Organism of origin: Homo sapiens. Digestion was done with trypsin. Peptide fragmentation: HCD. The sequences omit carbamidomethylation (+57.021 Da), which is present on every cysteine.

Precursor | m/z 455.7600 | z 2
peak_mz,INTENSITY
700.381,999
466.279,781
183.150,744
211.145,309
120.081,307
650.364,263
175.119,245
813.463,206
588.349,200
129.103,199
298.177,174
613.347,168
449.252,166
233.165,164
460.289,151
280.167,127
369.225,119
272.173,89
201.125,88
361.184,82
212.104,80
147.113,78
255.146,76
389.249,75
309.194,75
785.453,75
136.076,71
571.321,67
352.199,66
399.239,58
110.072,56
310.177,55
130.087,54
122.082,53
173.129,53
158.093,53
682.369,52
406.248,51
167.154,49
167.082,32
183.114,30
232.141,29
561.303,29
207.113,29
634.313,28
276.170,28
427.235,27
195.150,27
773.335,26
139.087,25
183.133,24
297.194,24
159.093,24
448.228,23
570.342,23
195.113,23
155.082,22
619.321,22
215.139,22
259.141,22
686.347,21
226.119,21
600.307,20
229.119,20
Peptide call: PLSFPPPR (0.99)
Mods: none
Formula: C44H67N11O10
Precursor error: -2.0 ppm
From protein: Phosphatidylinositol 3,4,5-trisphosphate 5-phosphatase 2 (INPPL1, O15357)
Organism: Homo sapiens
Residues whose order the peaks leave open: none
Fragment matches:
ion	m/z
y1	175.12
y2	272.17
y3	369.23
y4	466.28
y5	613.35
y6	700.38
y7	813.46
b2	211.15
b3	298.18
y1-NH3	158.09
y2-NH3	255.15
y3-NH3	352.20
y4-NH3	449.25
y6-H2O	682.37
b3-H2O	280.17
b4-H2O	427.24
a2	183.15
int. LS-CO	173.13
int. LS-H2O	183.11
int. PP	195.11
int. LS	201.13
immonium F	120.08